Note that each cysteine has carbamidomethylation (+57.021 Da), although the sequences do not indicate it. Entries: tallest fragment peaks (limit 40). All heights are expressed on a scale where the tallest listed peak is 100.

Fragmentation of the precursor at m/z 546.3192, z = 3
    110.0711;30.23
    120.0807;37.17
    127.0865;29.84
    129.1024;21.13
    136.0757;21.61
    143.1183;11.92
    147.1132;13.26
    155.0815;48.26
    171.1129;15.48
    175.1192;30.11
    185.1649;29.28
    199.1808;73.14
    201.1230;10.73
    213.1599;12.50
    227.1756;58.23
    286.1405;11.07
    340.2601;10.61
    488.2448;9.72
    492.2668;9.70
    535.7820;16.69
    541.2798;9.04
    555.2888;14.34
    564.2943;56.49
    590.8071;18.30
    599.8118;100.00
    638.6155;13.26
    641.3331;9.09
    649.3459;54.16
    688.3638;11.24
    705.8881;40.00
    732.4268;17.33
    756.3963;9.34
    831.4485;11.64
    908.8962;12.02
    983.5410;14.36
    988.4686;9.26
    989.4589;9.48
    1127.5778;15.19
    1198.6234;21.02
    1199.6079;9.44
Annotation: y1 +R (175.12), y6 (732.43), y9²⁺ +GGH (492.27), y10²⁺ +S (535.78), y11 +G (1127.58), y11²⁺ (564.29), y12 +A (1198.62), y12²⁺ (599.81), y13²⁺ +V (649.35), y14²⁺ +I (705.89), b2 +LL (227.18), b3 +I (340.26), y11-H2O²⁺ (555.29), y12-H2O²⁺ (590.81), a2 (199.18), internal-VA-CO (143.12), internal-VA (171.11), internal-IV-CO (185.16), internal-IV (213.16), imm H (110.07)
Sequence: LLIVAGSGGHTTEILR (prob. 99%)
Chemical formula: C72H125N21O22; Monoisotopic mass: 1635.9308 Da; Error: +3.0 ppm; Intensity explained: 66%; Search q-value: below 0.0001; Precursor neutral mass: 1635.936 Da

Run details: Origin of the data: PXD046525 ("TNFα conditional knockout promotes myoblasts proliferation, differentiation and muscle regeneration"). Derived from Mus musculus. Nuclear/cytoplasmic protein kit extraction, sonication, acetone precipitation, trypsin digestion, DTT/IAA; nanoLC (EASY-nLC 1200, 25 cm C18, 90 min gradient) on Orbitrap Exploris 480 with FAIMS (-45/-65 V), DDA top-25 HCD. The sample: material: primary myoblasts; genotype: floxed control (Tnf flox); time: 2 days differentiation; extract: nuclear protein fraction. The protein sample was treated with trypsin for digestion. Instrument: Orbitrap Exploris 480; fragmentation: HCD.